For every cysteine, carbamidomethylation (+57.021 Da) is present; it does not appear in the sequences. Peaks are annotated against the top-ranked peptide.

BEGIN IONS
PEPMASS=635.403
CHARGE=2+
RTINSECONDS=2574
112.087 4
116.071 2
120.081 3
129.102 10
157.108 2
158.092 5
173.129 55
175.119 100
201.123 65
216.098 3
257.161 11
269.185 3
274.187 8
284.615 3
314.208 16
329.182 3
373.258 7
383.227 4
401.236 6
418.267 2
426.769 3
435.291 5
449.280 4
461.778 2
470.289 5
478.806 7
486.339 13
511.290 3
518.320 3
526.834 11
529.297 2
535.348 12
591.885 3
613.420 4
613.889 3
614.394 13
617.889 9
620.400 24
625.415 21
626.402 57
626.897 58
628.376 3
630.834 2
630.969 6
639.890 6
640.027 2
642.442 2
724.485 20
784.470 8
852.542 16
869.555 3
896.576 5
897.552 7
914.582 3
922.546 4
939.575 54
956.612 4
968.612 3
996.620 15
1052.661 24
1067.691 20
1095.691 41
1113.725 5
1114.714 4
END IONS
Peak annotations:
175.119,y1
274.187,y2
373.258,y3
486.339,y4
642.442,y5
869.555,y7
435.291,y7 2+
956.612,y8
478.806,y8 2+
535.348,y9 2+
591.885,y10 2+
201.123,b2
314.208,b3
401.236,b4
529.297,b5
628.376,b6
784.470,b7
897.552,b8
449.280,b8 2+
996.620,b9
1095.691,b10
157.108,y1-H2O
158.092,y1-NH3
257.161,y2-NH3
625.415,y5-NH3
724.485,y6-NH3
852.542,y7-NH3
426.769,y7-NH3 2+
939.575,y8-NH3
470.289,y8-NH3 2+
1052.661,y9-NH3
526.834,y9-NH3 2+
383.227,b4-H2O
511.290,b5-H2O
173.129,a2
1067.691,a10
626.402,parent-H2O 2+
626.897,parent-NH3 2+
216.098,int. SQ
329.182,int. LSQ
112.087,imm(R-NH3)
Top hit: SLLSQVRLVVR
Assignment confidence: confident, 99%
Lower-ranked matches: none found
Monoisotopic mass: 1268.7929 Da
Stretches of unproven order: none

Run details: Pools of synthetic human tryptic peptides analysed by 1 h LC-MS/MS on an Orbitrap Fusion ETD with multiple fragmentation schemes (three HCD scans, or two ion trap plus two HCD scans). The sample: run type: standard. Fragmentation technique: HCD. No biological sample was used; the peptides were synthesised.